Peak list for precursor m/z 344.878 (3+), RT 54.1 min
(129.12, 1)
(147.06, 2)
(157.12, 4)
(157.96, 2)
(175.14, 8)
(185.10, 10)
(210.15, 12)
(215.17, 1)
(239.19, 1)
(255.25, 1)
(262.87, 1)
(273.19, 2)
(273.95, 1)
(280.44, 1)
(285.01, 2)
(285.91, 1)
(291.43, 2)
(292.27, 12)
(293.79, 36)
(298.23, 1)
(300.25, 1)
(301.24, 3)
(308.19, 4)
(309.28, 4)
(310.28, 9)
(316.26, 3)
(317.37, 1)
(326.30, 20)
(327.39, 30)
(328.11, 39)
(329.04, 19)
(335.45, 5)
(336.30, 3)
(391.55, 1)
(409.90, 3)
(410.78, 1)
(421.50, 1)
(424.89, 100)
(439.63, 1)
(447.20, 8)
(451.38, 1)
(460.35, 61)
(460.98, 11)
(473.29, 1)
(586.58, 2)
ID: IAFDLGLRK (prob. 98%)
Mods: none
Molecular formula: C48H81N13O12
Calculated mass: 1031.6128 Da
Matched intensity: 51%
Bond coverage: 3 of 8
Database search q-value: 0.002
Source protein: Small ribosomal subunit protein uS11 (rpsK, Q8A4A0)
Taxon: Bacteroides thetaiotaomicron
Observed mass: 1031.612 Da
Order not shown by the fragments: F3-D4, L5-K9
Fragment assignments: 157.12 (a2) | 185.10 (b2) | 293.79 (y5^2+) | 424.89 (y7^2+) | 447.20 (b4) | 460.35 (y8^2+) | 586.58 (y5)

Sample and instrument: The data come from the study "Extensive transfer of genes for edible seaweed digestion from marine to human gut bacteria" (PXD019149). Sample origin: Bacteroides thetaiotaomicron. Sample conditions: strain: 3731. Protease for the digest: trypsin. Acquisition details: instrument LTQ Orbitrap Classic, fragmentation CID. Expect fragment mass errors of up to 0.5 m/z.